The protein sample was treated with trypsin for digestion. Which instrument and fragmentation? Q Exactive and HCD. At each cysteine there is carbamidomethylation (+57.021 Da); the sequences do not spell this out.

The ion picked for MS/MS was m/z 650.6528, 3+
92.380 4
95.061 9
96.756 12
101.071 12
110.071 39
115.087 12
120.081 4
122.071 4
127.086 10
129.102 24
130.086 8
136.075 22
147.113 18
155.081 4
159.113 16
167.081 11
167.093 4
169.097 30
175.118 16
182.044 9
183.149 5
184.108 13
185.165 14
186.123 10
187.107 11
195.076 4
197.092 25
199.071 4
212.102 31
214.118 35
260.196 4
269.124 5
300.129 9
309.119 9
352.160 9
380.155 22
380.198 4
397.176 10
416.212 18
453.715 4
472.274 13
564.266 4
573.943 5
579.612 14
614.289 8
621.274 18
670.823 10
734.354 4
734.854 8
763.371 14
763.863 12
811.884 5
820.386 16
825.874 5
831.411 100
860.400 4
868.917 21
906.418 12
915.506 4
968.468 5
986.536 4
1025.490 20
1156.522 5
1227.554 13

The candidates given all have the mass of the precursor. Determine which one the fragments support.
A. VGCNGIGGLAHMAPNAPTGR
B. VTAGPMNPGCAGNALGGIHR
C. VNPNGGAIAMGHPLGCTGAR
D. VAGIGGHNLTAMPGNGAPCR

Candidate C.

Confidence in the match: 99%
Fragment ions:
* 110.07 = Imm-H
* 175.12 = y1
* 184.11 = int. NP-CO
* 186.12 = a2
* 197.09 = b2-NH3
* 212.10 = int. NP
* 214.12 = b2
* 269.12 = int. PNG
* 300.13 = int. NGGA
* 416.21 = y8++
* 564.27 = y5
* 579.61 = y18+++
* 614.29 = y12++
* 621.27 = y6
* 670.82 = y13++
* 734.35 = y7
* 734.85 = y15++
* 763.37 = y16++
* 811.88 = y17-NH3++
* 820.39 = y17++
* 831.41 = y8
* 860.40 = y18-NH3++
* 868.92 = y18++
* 968.47 = y9
* 1025.49 = y10
* 1156.52 = y11
* 1227.55 = y12